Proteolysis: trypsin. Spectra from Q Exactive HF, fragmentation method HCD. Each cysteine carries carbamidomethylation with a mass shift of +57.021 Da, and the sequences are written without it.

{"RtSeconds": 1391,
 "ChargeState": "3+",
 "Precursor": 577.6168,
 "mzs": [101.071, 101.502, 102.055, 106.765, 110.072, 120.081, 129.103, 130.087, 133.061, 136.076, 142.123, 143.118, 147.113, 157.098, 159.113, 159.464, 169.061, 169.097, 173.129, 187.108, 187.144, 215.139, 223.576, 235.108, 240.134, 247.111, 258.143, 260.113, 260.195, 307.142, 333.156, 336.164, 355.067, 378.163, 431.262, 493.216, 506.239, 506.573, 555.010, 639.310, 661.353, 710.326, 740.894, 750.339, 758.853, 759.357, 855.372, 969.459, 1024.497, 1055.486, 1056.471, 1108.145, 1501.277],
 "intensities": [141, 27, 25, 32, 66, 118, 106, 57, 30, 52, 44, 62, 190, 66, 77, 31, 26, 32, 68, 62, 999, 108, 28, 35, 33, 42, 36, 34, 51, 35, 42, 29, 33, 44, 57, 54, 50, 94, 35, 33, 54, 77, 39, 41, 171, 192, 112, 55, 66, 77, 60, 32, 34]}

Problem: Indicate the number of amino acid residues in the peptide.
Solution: A total of 16 residues.

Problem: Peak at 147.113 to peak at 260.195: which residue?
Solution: Here the gap is 113.082, a match for leucine or isoleucine (L/I) with its residue mass of 113.084.

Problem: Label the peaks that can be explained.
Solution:
147.11: y(1)
260.20: y(2)
431.26: y(4)
661.35: y(6)
1024.50: y(9)
710.33: y(13) 2+
758.85: y(14) 2+
506.24: y(14) 3+
215.14: b(2)
969.46: b(9)
129.10: y(1)-H2O
130.09: y(1)-NH3
750.34: y(14)-NH3 2+
187.14: a(2)
493.22: int. PSNGH
102.06: imm(E)
110.07: imm(H)
120.08: imm(F)
759.36: y(14) 2+ M+1

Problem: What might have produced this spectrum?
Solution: {"TIPSNGHFDTTEGNIK": 0.99}